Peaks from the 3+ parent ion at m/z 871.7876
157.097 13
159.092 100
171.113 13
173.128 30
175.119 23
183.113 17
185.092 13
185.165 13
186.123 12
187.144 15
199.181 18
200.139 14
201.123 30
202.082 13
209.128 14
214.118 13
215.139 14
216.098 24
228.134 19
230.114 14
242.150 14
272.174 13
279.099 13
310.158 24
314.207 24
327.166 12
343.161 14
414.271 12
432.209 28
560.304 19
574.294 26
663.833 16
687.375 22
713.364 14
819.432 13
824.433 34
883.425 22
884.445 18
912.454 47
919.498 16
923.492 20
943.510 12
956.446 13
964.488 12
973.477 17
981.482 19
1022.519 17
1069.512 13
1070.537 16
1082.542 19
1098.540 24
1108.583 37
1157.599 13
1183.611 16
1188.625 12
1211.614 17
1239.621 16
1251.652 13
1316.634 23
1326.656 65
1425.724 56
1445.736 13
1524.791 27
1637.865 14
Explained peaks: y1 +R (175.12) | y2 +P (272.17) | y5 +SSQ (574.29) | y6 +L (687.38) | y7 +H (824.43) | y8 +V (923.49) | y10 +GQ (1108.58) | y11 +M (1239.62) | y12 +S (1326.66) | y12(2+) (663.83) | y13 +V (1425.72) | y13(2+) (713.36) | y14 +V (1524.79) | y15 +L (1637.87) | y15(2+) (819.43) | y17(2+) +SL (919.50) | b2 +GV (157.10) | b12 (1188.63) | b24-NH3(2+) (1211.61) | SLL internal (314.21)
Ranked matches: {"GVYDAGNVSLLVVSMGQVHLSSQPR": "very high"}
Formula: C113H185N33O36S; Theoretical neutral mass: 2612.3381 Da; Precursor mass error: +1.1 ppm; Share of listed intensity explained: 36%; Cleavages seen: 14 of 24; Neutral mass: 2612.341 Da; Order taken from the database: G1-V2, Y3-V8, S9-L10, G16-Q17, S21-Q23

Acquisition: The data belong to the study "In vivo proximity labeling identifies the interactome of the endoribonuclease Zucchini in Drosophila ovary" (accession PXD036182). This one is from Drosophila melanogaster. Sample details: material: ovary; genotype: transgenic Zucchini-TurboID; treatment: bait: Zucchini-TurboID; extract: streptavidin-enriched biotinylated peptides. Protease for the digest: trypsin. The peptide ions were fragmented by HCD; the mass spectrometer was Orbitrap Eclipse.